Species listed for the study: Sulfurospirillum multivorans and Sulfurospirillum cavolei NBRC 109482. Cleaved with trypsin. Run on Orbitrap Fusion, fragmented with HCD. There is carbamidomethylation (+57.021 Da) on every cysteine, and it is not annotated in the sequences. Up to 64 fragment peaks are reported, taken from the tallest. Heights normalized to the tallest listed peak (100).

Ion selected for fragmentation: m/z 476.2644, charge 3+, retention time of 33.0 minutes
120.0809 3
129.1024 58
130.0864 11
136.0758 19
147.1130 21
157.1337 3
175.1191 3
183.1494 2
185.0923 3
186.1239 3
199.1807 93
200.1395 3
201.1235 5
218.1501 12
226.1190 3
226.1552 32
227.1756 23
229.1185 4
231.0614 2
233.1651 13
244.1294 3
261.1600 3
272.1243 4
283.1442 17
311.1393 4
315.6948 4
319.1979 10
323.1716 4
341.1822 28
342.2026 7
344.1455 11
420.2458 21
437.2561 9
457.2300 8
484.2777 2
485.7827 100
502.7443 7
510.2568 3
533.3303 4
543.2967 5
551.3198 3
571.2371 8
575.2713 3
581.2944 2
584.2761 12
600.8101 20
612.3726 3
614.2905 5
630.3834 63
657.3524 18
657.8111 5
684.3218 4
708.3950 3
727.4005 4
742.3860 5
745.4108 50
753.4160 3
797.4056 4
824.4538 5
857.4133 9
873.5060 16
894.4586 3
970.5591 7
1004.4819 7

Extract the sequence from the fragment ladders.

The precursor's neutral mass is 1425.771 Da, given m/z 476.2644 and charge 3+.

In the y series, reading runs from the C-terminus and begins at water plus a proton (19.018):
y1 147.1130: +128.0952 = K
y2 218.1501: +71.0371 = A
y3 319.1979: +101.0478 = T
y4 420.2458: +101.0479 = T
y5 533.3303: +113.0845 = L/I
y6 630.3834: +97.0531 = P
y7 745.4108: +115.0274 = D
y8 873.5060: +128.0952 = K
y9 970.5591: +97.0531 = P
Step from the last y ion to MH+: 456.22 = unidentified residues

b series, read from the N-terminus, beginning at a proton (1.007):
b2 227.1756: +226.1683 = a mass that would fit L/I + L/I
b3 342.2026: +115.0270 = D
b4 457.2300: +115.0274 = D
b 797.4056: +340.1756 = unidentified residues
b 894.4586: +97.0530 = P

What the steps support is [gap 226.1683]DDPKDPLTTAK; they leave the rest open. Each L may be isoleucine.

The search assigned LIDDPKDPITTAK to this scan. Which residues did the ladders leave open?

- LI: calculated 226.168, observed 226.1683
Whole peptide: calculated 1425.772 Da, measured 1425.771.

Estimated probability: 99%
Identified fragments: 129.10: y1-H2O+, 130.09: y1-NH3+, 147.11: y1+, 199.18: a2+, 200.14: y2-H2O+, 201.12: y2-NH3+, 218.15: y2+, 226.16: int PK, 227.18: b2+, 229.12: int ID, 231.06: int DD, 244.13: int KD, 315.69: y6++, 319.20: y3+, 341.18: int DPK, 342.20: b3+, 344.15: int IDD, 420.25: y4+, 437.26: y8++, 457.23: b4+, 484.28: int PITTA, 485.78: y9++, 533.33: y5+, 543.30: y10++, 551.32: int PKDPI, 600.81: y11++, 612.37: y6-H2O+, 630.38: y6+, 657.35: y12++, 727.40: y7-H2O+, 745.41: y7+, 797.41: b7+, 873.51: y8+, 894.46: b8+, 970.56: y9+